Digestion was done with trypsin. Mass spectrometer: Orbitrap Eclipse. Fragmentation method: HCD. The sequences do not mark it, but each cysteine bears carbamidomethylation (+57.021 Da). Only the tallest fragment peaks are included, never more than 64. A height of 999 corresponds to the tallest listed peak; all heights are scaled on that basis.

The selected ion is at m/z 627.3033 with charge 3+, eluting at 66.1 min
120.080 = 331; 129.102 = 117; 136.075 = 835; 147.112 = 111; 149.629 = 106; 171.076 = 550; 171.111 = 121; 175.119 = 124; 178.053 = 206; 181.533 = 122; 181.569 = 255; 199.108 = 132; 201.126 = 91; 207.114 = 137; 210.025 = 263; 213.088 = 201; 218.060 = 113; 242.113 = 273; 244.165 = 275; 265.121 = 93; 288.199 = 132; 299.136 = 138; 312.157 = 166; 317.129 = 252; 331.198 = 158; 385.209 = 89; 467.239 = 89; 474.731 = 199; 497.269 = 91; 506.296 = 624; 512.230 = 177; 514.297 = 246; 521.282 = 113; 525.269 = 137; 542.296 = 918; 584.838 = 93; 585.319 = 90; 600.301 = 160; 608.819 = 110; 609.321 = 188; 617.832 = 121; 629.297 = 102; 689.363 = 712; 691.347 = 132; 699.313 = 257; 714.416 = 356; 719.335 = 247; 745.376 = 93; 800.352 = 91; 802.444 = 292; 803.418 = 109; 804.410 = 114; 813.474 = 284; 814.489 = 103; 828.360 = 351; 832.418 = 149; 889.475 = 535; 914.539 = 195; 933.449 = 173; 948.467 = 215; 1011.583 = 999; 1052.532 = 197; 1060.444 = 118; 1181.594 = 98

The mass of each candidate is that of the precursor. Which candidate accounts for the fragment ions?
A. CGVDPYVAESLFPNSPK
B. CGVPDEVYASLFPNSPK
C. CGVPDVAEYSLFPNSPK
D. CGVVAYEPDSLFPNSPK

Answer: C

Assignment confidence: almost certain
Assignments:
542.296,y5
136.075,Imm-Y
689.363,y6
889.475,y8
828.360,b8
120.080,Imm-F
802.444,y7
244.165,y2
699.313,b7
317.129,b3
1052.532,y9
312.157,internal VPD
331.198,y3
299.136,internal PNS
525.269,y5-17
1060.444,b10-18
129.102,y1-18
218.060,b2
147.112,y1
1181.594,y10